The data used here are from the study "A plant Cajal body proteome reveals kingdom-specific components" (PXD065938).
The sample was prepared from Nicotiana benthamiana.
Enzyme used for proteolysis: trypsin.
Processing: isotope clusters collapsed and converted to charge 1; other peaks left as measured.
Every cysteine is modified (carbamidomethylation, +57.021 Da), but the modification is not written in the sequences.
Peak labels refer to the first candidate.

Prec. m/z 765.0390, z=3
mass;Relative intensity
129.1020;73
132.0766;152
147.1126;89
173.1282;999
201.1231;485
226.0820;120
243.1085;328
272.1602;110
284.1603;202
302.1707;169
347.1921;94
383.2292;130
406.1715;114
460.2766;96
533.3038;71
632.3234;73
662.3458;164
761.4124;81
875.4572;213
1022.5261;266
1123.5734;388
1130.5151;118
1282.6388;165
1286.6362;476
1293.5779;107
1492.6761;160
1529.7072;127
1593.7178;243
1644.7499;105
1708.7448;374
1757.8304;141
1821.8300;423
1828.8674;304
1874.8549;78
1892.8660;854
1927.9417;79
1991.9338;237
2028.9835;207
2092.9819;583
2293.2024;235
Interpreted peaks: y1 = 147.1126, y3 = 347.1921, y4 = 460.2766, y6 = 632.3234, y10 = 1130.5151, y11 = 1293.5779, y13 = 1492.6761, y14 = 1593.7178, y15 = 1708.7448, y16 = 1821.8300, y17 = 1892.8660, y18 = 1991.9338, y19 = 2092.9819, b2 = 201.1231, b3 = 302.1707, y1-18 = 129.1020, y16-64 = 1757.8304, y17-64 = 1828.8674, y17-18 = 1874.8549, y18-64 = 1927.9417, y19-64 = 2028.9835, b3-18 = 284.1603, b4-18 = 383.2292, b12-18 = 1282.6388, b15-17 = 1644.7499, a2 = 173.1282, int. TVA = 272.1602
Leading candidate: TVTVALDTAQYHM(ox)DVGDIAEK, very high, 99%
PTMs: oxidation on M13
Theoretical neutral mass: 2292.0944 Da
Precursor mass error: +0.3 ppm
Share of listed intensity explained: 71%
Measured neutral mass: 2292.095 Da
Order taken from the database: T1-V2, A9-Q10, H12-V15, G16-D17, A19-E20